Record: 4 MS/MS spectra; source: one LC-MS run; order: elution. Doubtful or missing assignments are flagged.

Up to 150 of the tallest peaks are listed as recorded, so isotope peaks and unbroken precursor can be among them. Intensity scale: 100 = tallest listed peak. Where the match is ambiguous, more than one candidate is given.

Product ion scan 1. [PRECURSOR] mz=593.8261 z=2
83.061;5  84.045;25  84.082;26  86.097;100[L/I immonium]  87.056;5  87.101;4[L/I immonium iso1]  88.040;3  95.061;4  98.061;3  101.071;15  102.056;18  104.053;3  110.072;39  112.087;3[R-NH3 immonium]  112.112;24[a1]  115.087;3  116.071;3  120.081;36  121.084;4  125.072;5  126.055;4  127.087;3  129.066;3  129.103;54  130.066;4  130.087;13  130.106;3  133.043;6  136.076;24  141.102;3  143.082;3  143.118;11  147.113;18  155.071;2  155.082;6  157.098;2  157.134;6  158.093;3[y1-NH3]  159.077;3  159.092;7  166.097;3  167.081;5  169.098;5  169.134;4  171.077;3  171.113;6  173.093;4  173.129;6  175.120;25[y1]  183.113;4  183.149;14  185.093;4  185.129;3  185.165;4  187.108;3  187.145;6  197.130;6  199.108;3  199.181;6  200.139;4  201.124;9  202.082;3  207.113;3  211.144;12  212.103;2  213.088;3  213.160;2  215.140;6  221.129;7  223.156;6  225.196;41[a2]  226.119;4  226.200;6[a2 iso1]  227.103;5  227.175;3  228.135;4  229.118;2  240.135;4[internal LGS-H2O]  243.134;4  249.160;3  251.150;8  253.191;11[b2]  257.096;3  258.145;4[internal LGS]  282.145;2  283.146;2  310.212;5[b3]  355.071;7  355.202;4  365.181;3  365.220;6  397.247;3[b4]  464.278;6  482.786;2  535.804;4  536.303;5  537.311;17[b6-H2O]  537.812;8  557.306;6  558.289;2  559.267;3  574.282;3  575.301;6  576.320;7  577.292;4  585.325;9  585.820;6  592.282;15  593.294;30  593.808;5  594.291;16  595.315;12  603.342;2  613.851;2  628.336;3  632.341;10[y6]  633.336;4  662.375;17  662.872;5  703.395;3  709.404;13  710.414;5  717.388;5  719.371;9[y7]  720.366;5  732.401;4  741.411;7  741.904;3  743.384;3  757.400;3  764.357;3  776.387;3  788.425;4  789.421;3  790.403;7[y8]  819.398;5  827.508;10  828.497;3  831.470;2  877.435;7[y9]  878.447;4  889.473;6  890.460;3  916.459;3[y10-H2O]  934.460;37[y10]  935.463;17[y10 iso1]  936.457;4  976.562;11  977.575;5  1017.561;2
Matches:
1) [Delta:H(2)C(2)]-LLGSASPSSSVR (80%)

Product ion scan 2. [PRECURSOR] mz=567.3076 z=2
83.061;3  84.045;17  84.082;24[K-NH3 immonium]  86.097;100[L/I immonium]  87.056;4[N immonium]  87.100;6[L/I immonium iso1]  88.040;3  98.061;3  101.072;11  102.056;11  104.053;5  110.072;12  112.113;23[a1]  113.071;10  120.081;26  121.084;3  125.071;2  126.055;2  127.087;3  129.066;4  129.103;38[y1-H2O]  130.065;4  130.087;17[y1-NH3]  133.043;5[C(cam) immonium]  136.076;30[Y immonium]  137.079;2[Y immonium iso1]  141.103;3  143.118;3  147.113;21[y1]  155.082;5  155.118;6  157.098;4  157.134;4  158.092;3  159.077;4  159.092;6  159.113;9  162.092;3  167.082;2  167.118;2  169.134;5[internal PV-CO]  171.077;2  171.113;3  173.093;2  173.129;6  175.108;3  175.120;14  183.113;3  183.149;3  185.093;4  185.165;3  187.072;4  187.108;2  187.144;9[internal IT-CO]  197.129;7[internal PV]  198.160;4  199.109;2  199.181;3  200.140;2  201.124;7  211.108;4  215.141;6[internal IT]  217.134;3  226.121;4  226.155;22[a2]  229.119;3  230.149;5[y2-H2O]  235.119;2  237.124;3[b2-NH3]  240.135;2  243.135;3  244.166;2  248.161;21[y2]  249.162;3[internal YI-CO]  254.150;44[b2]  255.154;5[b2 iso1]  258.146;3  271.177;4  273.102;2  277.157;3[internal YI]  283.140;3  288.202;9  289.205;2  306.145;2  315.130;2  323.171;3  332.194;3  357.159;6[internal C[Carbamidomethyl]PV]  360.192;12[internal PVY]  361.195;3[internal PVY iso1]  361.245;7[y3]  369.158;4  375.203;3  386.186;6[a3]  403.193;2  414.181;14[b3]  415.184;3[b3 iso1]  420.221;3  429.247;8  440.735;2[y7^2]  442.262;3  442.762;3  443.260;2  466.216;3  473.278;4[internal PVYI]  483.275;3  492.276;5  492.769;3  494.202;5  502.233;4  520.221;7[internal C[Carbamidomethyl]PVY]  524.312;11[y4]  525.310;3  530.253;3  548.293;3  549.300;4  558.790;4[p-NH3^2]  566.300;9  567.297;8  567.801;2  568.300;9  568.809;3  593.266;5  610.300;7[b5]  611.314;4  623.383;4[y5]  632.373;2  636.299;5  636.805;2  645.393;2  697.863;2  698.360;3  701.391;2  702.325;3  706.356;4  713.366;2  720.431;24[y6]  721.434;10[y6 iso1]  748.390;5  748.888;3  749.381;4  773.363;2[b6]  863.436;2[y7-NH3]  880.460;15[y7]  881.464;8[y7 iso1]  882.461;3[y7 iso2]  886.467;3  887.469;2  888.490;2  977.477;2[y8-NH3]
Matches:
1) [Delta:H(2)C(2)]-INC[Carbamidomethyl]PVYITK (85%)

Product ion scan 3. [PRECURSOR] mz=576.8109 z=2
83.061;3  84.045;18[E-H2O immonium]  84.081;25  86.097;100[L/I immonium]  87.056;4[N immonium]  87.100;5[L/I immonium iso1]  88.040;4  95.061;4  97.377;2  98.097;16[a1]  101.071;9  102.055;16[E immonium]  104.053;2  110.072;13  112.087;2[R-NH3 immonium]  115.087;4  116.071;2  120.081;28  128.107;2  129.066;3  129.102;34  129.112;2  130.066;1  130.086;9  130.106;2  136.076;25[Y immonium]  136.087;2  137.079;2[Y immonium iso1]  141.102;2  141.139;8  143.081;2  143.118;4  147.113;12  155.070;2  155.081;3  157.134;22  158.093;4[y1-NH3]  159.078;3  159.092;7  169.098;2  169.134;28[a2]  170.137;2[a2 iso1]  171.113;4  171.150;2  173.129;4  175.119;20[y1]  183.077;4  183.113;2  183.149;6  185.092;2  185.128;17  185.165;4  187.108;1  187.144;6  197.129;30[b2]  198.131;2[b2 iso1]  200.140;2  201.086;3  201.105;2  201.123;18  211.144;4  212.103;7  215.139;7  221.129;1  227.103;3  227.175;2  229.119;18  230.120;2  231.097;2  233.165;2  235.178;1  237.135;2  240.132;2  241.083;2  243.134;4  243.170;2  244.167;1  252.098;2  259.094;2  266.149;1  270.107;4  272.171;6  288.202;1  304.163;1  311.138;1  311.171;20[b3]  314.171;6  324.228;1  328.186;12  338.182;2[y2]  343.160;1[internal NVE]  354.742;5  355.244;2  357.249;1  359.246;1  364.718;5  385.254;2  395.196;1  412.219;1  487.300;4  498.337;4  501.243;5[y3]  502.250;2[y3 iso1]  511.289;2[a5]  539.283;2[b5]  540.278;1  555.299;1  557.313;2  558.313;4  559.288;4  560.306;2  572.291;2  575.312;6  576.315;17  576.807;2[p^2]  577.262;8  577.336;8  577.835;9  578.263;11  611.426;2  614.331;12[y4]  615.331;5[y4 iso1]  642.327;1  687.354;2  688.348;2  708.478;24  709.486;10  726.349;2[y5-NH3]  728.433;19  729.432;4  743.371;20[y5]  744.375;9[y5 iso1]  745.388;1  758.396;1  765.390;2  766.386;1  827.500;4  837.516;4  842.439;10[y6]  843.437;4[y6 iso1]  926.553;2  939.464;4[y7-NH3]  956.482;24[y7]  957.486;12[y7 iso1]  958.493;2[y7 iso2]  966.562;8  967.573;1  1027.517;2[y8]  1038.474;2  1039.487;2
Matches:
1) [Delta:H(2)C(2)]-VANVELYYR (85%)

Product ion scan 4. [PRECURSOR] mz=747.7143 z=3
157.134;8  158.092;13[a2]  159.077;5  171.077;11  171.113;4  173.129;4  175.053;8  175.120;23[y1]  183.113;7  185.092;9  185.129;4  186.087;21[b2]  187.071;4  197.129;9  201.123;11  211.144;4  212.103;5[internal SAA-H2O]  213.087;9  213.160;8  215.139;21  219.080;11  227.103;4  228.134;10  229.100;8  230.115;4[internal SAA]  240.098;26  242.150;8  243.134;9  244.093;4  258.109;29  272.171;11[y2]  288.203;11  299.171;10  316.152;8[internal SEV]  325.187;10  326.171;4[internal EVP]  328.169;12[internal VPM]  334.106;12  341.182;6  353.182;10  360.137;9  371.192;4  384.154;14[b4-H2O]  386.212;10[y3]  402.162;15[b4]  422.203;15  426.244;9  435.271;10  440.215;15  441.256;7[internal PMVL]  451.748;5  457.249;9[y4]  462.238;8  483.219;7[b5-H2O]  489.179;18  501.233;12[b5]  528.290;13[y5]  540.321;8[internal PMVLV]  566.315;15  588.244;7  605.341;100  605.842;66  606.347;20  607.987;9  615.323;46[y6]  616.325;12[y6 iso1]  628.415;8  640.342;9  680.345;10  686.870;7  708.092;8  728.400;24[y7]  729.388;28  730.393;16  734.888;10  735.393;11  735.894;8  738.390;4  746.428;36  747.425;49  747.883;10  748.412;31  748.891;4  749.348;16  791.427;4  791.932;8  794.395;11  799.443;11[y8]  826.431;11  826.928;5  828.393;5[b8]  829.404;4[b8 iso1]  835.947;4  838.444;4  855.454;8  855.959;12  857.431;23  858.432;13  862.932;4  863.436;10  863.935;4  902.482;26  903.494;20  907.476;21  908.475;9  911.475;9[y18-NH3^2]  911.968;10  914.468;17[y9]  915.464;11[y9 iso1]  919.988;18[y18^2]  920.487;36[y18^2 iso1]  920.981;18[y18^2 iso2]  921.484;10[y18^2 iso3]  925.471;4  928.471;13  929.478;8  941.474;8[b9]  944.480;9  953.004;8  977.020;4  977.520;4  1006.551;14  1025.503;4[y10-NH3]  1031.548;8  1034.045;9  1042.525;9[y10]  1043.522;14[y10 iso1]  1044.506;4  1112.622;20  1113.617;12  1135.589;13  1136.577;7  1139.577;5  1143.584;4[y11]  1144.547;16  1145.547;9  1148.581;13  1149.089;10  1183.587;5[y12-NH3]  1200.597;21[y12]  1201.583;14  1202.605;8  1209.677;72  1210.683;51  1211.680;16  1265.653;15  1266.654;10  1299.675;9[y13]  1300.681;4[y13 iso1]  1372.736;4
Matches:
1) NASEVPMVLVGTQDAISAANPR at M+1 (50%)
2) NASEVPMVLVGTQ[Deamidated]DAISAANPR (40%)
The 1 Da shift has two readings: isotope or deamidation.

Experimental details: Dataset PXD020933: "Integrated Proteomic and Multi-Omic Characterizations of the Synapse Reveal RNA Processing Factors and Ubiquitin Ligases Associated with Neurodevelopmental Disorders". Species listed for the study: Homo sapiens and Mus musculus. PSD fractionation (sucrose/Triton/deoxycholate) or antibody immunoprecipitation from cortex lysate; SDS-PAGE, gel slices trypsin-digested, peptides extracted, stage-tip desalting; nanoLC (EASY-nLC1200) on Q Exactive Plus Orbitrap. Experimental condition: strain: hiPSC-derived induced neurons; material: induced neurons; time: 3 weeks; extract: postsynaptic density fraction. Proteins were subjected to digestion with trypsin. The peptide ions were fragmented by HCD.